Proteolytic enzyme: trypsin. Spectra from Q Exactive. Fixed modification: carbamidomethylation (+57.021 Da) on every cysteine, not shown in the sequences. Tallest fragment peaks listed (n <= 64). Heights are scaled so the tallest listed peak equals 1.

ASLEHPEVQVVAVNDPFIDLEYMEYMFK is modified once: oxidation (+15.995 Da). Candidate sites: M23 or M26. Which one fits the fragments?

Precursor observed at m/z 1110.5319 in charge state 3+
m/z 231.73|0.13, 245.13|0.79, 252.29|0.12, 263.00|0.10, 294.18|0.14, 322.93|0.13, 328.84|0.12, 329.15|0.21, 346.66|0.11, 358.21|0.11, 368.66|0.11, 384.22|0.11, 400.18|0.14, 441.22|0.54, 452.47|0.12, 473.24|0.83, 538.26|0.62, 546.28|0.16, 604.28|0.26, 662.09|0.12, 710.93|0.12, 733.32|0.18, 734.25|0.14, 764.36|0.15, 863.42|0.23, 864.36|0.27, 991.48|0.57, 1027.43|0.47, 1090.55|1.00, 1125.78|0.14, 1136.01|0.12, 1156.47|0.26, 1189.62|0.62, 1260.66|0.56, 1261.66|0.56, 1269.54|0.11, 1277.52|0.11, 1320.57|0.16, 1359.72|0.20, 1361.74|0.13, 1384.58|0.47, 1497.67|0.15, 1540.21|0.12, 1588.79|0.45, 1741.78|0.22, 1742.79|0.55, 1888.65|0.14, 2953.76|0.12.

The assignment to M26 agrees with y3 at 441.22, y4 at 604.28 and y5 at 733.32, while the assignment to M23 does not. The site turns out to be M26: ASLEHPEVQVVAVNDPFIDLEYMEYM[Oxidation]FK.

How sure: 0.99
Peak annotations:
m/z 1090.55: b10
m/z 473.24: internal-DPFI
m/z 245.13: internal-PF
m/z 538.26: b5
m/z 1189.62: b11
m/z 991.48: b9
m/z 1260.66: b12
m/z 1261.66: b12 isotope
m/z 441.22: y3
m/z 1027.43: y7
m/z 1384.58: y10
m/z 1588.79: b15
m/z 864.36: y6
m/z 1156.47: y8
m/z 604.28: y4
m/z 863.42: b8
m/z 1741.78: y13
m/z 329.15: internal-VND
m/z 1359.72: b13
m/z 733.32: y5
m/z 764.36: b7
m/z 1497.67: y11
m/z 400.18: internal-AVND
m/z 294.18: y2
m/z 1269.54: y9
m/z 384.22: internal-VAVN
m/z 358.21: internal-PFI